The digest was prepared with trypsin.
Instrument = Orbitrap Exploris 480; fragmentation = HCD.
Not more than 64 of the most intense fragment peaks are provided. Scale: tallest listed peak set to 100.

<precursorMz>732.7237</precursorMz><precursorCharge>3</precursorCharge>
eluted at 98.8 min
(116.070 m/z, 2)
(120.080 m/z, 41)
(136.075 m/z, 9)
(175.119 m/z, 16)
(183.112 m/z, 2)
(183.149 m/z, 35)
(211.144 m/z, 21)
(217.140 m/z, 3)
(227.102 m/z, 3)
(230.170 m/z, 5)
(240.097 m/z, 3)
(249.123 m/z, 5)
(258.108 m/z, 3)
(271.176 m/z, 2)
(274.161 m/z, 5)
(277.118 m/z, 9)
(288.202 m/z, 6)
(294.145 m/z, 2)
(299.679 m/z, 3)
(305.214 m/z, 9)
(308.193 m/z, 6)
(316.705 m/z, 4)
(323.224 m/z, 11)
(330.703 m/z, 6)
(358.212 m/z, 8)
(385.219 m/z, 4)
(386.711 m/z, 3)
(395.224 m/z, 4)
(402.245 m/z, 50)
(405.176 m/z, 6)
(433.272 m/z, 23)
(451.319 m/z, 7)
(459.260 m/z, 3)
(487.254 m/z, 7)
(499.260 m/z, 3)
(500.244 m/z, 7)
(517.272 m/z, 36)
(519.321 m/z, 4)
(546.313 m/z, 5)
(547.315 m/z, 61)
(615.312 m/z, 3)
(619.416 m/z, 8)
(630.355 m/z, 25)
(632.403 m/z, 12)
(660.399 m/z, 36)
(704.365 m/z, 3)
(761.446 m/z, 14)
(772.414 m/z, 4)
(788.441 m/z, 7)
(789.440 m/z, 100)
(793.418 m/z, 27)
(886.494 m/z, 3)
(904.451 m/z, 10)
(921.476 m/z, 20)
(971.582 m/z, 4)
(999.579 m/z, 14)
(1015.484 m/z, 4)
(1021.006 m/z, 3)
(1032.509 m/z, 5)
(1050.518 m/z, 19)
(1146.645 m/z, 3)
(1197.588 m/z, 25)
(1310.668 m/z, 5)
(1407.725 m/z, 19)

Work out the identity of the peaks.
mz,ion
175.119,y1 +R
288.202,y2 +L
402.245,y3 +N
517.272,y4 +N[Deamidated]
630.355,y5 +I
793.418,y6 +Y
921.476,y7 +Q
1050.518,y8 +E
1197.588,y9 +F
1310.668,y10 +L
1407.725,y11 +P
704.365,y11 2+
433.272,b1 +[TMTpro]-Q
547.315,b2 +N
660.399,b3 +L
789.440,b4 +E
886.494,b5 +P
999.579,b6 +L
1146.645,b7 +F
271.176,y2-NH3
385.219,y3-NH3
499.260,y4-H2O
500.244,y4-NH3
904.451,y7-NH3
1032.509,y8-H2O
772.414,b4-NH3
519.321,a2
632.403,a3
761.446,a4
971.582,a6
183.149,PL-CO internal
211.144,PL internal
227.102,EP internal
240.097,EQ-H2O internal
249.123,FE-CO internal
258.108,EQ internal
277.118,FE internal
358.212,PLF internal
405.176,FEQ internal
487.254,EPLF internal
615.312,PLFEQ internal
120.080,Imm-F
136.075,Imm-Y
305.214,intact tag

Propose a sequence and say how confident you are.
1) [TMTpro]-QNLEPLFEQYIN[Deamidated]NLR	99%

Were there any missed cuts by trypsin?
No.

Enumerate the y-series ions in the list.
y1, y2, y3, y4, y5, y6, y7, y8, y9, y10 and y11.

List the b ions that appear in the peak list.
b1, b2, b3, b4, b5, b6 and b7.